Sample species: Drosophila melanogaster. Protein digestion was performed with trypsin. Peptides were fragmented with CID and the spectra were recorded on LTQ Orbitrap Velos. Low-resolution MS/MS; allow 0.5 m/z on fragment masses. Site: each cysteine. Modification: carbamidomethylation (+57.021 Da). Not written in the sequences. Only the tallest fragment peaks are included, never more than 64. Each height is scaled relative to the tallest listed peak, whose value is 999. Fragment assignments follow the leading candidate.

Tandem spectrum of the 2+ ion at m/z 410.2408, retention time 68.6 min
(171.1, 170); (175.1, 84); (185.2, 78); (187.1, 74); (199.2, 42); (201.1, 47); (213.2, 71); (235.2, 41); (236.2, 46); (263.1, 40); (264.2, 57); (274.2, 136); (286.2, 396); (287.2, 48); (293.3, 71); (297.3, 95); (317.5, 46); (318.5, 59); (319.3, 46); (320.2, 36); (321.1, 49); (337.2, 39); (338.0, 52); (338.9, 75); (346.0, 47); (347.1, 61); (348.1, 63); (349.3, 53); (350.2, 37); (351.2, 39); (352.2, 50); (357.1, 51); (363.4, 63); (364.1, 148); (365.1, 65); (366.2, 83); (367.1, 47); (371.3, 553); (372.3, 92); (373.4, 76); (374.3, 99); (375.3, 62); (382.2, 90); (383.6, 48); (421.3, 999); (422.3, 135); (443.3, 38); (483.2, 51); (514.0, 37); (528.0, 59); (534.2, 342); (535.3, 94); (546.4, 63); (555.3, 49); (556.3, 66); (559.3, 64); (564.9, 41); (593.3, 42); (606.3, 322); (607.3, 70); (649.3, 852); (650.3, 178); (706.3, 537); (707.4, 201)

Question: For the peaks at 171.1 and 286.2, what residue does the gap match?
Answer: The gap equals 115.1 and corresponds to aspartate (D), which has a residue mass of 115.0.

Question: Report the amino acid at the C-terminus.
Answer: R = arginine.

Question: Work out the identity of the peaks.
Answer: y1 (175.1) | y2 (274.2) | y3 (421.3) | y4 (534.2) | y5 (649.3) | y6 (706.3) | b2 (171.1) | b3 (286.2) | b5 (546.4) | y3 13C (422.3) | y4 13C (535.3) | y5 13C (650.3) | y6 13C (707.4)

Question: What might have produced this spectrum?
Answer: LGDIFVR - 99%

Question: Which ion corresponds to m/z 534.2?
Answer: It is y4 at m/z 534.2: the last 4 residues (IFVR), charge 1+.

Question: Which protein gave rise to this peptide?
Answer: Exocyst complex component 2 (Sec5, Q9VQQ9), residues 704 to 710.

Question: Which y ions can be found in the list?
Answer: y1, y2, y3, y4, y5 and y6.

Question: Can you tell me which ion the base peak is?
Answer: m/z 421.3 represents y3, namely the last 3 residues (FVR), charge 1+.